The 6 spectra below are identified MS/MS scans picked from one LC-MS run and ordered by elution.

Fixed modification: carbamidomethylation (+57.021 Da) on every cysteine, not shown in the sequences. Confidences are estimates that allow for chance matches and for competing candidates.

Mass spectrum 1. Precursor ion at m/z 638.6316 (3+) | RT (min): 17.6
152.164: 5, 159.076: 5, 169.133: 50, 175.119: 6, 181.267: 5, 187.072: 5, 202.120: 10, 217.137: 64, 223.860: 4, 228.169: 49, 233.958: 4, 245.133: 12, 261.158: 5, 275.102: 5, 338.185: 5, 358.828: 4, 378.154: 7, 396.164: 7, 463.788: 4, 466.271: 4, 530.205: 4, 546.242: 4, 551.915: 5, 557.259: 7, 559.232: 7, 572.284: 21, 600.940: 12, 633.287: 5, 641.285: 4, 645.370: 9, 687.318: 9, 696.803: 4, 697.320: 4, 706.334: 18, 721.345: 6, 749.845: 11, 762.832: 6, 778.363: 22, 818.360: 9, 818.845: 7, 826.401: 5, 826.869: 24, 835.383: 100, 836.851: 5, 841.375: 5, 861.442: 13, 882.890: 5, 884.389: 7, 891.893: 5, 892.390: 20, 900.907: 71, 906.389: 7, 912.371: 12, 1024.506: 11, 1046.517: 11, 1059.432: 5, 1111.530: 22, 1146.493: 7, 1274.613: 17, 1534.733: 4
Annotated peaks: a2 (217.137), b2 (245.133), int(NGSH) (396.164), y14+++ (557.259), y15+++ (600.940), y5 (645.370), y11-H2O++ (697.320), y11++ (706.334), y12++ (749.845), y13++ (778.363), y14-NH3++ (826.869), y14++ (835.383), y7 (861.442), b15++ (884.389), y15-H2O++ (891.893), y15-NH3++ (892.390), y15++ (900.907), y8 (1024.506), y9 (1111.530), y10 (1274.613)
Top candidate: IMNGSHYSYSENRVEK, probability 99%
Mods: none; Precursor error: -0.4 ppm

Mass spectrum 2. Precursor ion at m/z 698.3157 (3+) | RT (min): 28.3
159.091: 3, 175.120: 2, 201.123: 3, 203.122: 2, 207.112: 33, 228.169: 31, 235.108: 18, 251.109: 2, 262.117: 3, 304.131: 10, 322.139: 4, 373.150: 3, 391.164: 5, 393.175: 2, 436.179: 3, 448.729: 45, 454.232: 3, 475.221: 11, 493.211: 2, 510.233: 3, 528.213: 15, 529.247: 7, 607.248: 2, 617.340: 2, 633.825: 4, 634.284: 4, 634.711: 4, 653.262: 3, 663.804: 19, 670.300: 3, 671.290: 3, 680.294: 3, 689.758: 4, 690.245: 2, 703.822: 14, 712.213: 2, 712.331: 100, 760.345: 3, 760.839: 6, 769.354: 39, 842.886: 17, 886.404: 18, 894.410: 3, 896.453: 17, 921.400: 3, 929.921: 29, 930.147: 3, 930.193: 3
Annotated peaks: y1 (175.120), a2 (207.112), b2 (235.108), int(FN) (262.117), b3-H2O (304.131), b3 (322.139), b4-H2O (391.164), int(SSFN) (436.179), y7++ (448.729), int(PPMSD) (528.213), b6-NH3 (653.262), y11++ (663.804), y12-NH3++ (703.822), y12++ (712.331), y13-H2O++ (760.345), y13-NH3++ (760.839), y13++ (769.354), y14++ (842.886), y15++ (886.404), y7 (896.453), y16-NH3++ (921.400), y16++ (929.921)
Top candidate: AYSSFNPPMSDPNRPPCR, probability 99%
Mods: only the fixed ones; Precursor error: -0.1 ppm

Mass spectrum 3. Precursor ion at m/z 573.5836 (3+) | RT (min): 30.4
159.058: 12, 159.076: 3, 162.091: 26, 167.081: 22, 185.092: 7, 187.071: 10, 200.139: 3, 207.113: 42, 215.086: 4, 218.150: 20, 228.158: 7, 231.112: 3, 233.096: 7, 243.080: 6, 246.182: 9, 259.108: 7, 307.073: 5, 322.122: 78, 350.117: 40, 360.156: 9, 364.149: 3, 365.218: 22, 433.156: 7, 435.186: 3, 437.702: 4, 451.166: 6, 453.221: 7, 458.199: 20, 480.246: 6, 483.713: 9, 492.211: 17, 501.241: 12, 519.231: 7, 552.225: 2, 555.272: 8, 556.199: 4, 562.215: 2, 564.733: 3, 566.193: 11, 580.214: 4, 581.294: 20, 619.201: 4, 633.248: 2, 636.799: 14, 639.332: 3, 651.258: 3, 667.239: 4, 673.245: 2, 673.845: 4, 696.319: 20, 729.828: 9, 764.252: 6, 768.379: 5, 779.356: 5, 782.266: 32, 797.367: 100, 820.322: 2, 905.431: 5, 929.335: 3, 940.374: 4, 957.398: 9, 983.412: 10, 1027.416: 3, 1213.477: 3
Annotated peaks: a2 (233.096), b2-H2O (243.080), y2 (246.182), y7++ (453.221), y9++ (555.272), y10++ (636.799), y5 (639.332), b6 (667.239), y12++ (729.828), y6 (768.379), y7 (905.431)
Top candidate: EMGEYGFHEYTEVK, probability 90%
Mods: none; Precursor error: -0.2 ppm

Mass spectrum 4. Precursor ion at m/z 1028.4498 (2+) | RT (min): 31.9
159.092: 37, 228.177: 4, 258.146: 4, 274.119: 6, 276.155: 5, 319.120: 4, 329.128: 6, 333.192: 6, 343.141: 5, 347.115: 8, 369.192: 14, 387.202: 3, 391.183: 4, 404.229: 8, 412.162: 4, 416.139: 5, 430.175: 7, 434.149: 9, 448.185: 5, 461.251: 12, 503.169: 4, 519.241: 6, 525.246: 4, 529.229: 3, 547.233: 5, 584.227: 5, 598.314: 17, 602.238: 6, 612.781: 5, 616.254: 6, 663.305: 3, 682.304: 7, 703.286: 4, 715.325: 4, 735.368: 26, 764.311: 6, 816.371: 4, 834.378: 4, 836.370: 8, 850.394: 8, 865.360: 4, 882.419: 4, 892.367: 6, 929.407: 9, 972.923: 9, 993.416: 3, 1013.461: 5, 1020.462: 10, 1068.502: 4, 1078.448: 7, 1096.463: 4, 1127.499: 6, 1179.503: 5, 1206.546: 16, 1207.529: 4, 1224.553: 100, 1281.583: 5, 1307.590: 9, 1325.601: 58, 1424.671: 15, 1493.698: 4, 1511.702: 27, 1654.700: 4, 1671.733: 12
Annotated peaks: immonium W (159.092), y2-H2O (258.146), y2 (276.155), y3 (391.183), y4 (519.241), y5 (682.304), y7 (882.419), y8 (1068.502)
Top candidate: LAYSDDGEHWTVYQDEK, probability 90%
Mods: none; Precursor error: -0.3 ppm

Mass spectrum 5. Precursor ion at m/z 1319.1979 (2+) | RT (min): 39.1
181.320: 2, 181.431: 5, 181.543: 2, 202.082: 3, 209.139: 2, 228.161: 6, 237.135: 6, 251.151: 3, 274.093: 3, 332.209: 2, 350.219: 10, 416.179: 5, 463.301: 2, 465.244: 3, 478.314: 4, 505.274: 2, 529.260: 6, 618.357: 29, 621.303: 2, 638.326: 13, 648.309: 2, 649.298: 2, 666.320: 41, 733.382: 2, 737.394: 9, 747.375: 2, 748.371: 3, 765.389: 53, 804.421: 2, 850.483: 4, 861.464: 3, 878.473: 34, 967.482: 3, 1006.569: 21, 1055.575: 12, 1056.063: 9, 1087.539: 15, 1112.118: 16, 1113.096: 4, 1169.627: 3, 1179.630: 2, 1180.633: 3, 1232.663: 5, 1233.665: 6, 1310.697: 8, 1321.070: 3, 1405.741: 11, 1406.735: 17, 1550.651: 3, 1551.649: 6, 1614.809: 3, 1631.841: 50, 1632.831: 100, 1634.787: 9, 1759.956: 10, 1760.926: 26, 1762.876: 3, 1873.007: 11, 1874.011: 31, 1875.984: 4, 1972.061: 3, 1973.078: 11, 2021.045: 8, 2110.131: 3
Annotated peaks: b2 (202.082), int(HV-CO) (209.139), int(HV) (237.135), int(LH) (251.151), int(LHV) (350.219), b4 (416.179), int(LHVL) (463.301), int(VDLH) (465.244), int(HVLK) (478.314), y5 (505.274), b5 (529.260), y6 (618.357), a6 (638.326), b6-H2O (648.309), b6-NH3 (649.298), b6 (666.320), y7 (733.382), a7 (737.394), b7-H2O (747.375), b7-NH3 (748.371), b7 (765.389), y8 (804.421), a8 (850.483), b8 (878.473), y9 (967.482), b9 (1006.569), y11 (1179.630), y11 isotope (1180.633), b11 (1232.663), b11 isotope (1233.665), precursor-NH3++ (1310.697), y13 (1405.741), y13 isotope (1406.735), y15-NH3 (1614.809), y15 (1631.841), y17 (1873.007), y18 (1972.061)
Top candidate: SNVDLHVLKPEPELVYADLGSSVR, probability 99%
Mods: none; Precursor error: +0.1 ppm

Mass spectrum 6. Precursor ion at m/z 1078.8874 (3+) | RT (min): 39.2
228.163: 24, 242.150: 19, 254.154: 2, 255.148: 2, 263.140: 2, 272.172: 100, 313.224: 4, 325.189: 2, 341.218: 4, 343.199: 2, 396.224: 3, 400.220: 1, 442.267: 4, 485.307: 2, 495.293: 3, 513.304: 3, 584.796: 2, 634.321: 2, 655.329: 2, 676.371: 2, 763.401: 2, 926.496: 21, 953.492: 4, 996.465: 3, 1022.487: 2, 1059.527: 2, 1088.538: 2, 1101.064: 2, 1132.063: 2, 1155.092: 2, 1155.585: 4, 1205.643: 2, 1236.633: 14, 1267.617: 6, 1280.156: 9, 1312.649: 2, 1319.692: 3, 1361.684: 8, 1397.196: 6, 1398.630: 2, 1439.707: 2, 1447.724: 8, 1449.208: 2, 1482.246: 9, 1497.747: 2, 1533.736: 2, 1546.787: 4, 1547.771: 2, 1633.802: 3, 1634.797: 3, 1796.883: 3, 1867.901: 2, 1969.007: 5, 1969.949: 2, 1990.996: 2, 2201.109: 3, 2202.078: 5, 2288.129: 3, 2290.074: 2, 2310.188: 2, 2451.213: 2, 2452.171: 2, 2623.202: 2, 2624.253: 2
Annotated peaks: b3 (242.150), y2-NH3 (255.148), y2 (272.172), a4 (313.224), b4 (341.218), int(AVTA) (343.199), b5 (442.267), a6 (485.307), b6-H2O (495.293), b6 (513.304), y11++ (634.321), int(PSLLED) (655.329), b7 (676.371), b8 (763.401), y8 (926.496), y16++ (953.492), y18++ (1059.527), b22++ (1155.092), b22++ isotope (1155.585), y22++ (1236.633), y11 (1267.617), y23++ (1280.156), y24++ (1361.684), y25++ (1397.196), y26++ (1447.724), b28++ (1482.246)
Top candidate: GIAVTAYSPLGSPDRPWAKPEDPSLLEDPR, probability 90%
Mods: none; Precursor error: +1.4 ppm

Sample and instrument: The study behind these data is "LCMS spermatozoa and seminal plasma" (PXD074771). Source species: Equus caballus. Experimental condition: material: spermatozoa (semen pellet). Digestion enzyme: trypsin. Instrument = Q Exactive HF; fragmentation = HCD.